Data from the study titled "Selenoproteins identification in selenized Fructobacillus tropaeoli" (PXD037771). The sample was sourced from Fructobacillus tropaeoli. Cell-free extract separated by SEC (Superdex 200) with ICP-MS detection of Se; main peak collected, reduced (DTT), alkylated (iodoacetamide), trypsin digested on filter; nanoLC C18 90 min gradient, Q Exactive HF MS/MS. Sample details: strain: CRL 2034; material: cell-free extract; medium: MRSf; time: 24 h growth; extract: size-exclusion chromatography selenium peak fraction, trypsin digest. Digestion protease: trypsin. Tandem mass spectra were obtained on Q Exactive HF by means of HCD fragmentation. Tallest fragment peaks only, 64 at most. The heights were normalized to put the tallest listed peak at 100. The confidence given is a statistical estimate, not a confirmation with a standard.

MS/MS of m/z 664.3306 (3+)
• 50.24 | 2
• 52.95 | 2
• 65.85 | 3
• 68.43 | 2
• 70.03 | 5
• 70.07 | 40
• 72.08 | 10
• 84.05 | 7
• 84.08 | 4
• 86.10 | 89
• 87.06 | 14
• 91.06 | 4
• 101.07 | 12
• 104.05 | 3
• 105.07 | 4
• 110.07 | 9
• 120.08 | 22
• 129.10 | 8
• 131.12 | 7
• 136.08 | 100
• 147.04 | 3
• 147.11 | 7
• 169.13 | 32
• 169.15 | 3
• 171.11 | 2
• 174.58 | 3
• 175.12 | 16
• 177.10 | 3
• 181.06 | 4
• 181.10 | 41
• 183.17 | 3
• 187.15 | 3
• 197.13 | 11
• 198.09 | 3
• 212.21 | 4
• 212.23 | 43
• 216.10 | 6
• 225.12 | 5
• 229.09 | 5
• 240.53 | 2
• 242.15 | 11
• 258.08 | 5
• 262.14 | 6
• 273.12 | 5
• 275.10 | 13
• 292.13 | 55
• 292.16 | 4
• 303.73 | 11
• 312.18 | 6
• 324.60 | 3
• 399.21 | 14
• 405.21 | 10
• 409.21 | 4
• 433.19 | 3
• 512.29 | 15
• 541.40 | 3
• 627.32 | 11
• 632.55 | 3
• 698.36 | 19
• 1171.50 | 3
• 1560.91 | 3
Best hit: YQLQSQGFNNIADLSHR [0.99]
Modifications: none
Monoisotopic mass: 1989.9657 Da
Precursor mass error: +2.1 ppm
Bond coverage: 8 of 16
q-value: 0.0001
Precursor neutral mass: 1989.970 Da
Order not fixed by the main ion series: Y1-Q2, Q4-I11
Annotated peaks: 84.05 -> Q-NH3 immonium, 86.10 -> L/I immonium, 87.06 -> N immonium, 101.07 -> Q immonium, 110.07 -> H immonium, 120.08 -> F immonium, 136.08 -> Y immonium, 175.12 -> y1, 198.09 -> int QS-H2O, 216.10 -> int QS, 229.09 -> int NN, 242.15 -> int QL, 275.10 -> b2-NH3, 292.13 -> b2, 312.18 -> y2, 399.21 -> y3, 405.21 -> b3, 433.19 -> int GFNN, 512.29 -> y4, 627.32 -> y5, 698.36 -> y6